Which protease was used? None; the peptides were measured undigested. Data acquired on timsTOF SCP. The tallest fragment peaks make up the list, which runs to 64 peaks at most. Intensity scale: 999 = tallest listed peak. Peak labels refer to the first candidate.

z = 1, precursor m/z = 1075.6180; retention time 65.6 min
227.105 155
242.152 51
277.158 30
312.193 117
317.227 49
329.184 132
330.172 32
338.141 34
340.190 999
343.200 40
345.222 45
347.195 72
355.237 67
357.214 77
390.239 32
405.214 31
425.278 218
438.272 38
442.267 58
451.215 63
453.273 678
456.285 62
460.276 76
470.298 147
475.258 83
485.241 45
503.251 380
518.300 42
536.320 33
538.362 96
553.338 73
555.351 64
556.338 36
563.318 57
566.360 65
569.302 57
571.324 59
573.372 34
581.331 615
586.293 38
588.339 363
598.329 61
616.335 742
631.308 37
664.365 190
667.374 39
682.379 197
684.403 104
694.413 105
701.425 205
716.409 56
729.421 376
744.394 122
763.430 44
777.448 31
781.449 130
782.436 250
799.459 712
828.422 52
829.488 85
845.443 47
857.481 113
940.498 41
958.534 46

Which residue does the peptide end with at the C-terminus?
V, valine.

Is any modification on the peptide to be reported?
No, none to report.

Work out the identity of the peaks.
| m/z | ion |
|---|---|
| 347.195 | y3 |
| 460.276 | y4 |
| 573.372 | y5 |
| 799.459 | y7 |
| 277.158 | b2 |
| 503.251 | b4 |
| 616.335 | b5 |
| 729.421 | b6 |
| 857.481 | b7 |
| 958.534 | b8 |
| 329.184 | y3-H2O |
| 442.267 | y4-H2O |
| 555.351 | y5-H2O |
| 556.338 | y5-NH3 |
| 684.403 | y6-H2O |
| 781.449 | y7-H2O |
| 782.436 | y7-NH3 |
| 485.241 | b4-H2O |
| 598.329 | b5-H2O |
| 475.258 | a4 |
| 588.339 | a5 |
| 701.425 | a6 |
| 829.488 | a7 |
| 340.190 | internal LPE |
| 343.200 | internal LQT |
| 355.237 | internal LLQ |
| 453.273 | internal LPEL |
| 456.285 | internal LLQT |
| 581.331 | internal PELLQ |
| 682.379 | internal PELLQT |

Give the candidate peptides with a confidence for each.
YLPELLQTV [very high]

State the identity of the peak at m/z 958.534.
The ion at m/z 958.534 is b8, corresponding to the first 8 residues (YLPELLQT), charge 1+.